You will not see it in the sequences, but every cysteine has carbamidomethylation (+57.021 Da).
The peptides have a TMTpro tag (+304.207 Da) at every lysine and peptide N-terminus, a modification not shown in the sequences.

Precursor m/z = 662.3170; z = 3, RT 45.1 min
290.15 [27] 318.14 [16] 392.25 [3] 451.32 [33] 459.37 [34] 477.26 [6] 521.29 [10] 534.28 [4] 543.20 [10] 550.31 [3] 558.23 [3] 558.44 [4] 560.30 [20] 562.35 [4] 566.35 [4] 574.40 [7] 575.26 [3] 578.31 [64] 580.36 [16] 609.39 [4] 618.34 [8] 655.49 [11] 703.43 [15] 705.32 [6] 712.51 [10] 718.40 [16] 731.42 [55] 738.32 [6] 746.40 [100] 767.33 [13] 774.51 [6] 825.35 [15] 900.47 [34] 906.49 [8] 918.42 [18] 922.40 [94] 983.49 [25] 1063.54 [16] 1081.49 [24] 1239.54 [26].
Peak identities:
mz,ion
318.14,int PGY
392.25,a1
477.26,b2
550.31,a3
558.23,y4-NH3
560.30,b3-H2O
575.26,y4
578.31,b3
718.40,a5
738.32,y5
746.40,b5
767.33,int PSYQQY
825.35,y6
900.47,b7
922.40,y7
1063.54,b8
1239.54,y10
Putative peptide: DGTPAPGYPSYQQYH (secure)
Molecular formula: C84[13C]7H126N20[15N]2O28 | Calculated monoisotopic mass: 1983.9287 Da | Mass error: +0.2 ppm | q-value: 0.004 | Source protein: Mitochondrial import inner membrane translocase subunit Tim17-B (TIMM17B, O60830) | Protein's organism: Homo sapiens | Measured neutral mass: 1983.929 Da | Residues the ladder does not order: D1-G2, P4-A5, P6-G7, Q12-H15

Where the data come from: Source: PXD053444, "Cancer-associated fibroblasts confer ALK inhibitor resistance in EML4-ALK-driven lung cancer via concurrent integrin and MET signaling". This sample is of Homo sapiens origin. Conditions of this sample: run type: fraction series; extract: whole proteome (no phospho-enrichment); tmt channels: vehicle (DMSO) or ALK inhibitor (AL1), monoculture or coculture with fibroblasts, 4 replicates each; fraction: 06. The proteins had been digested by trypsin. Spectra were acquired on Q Exactive.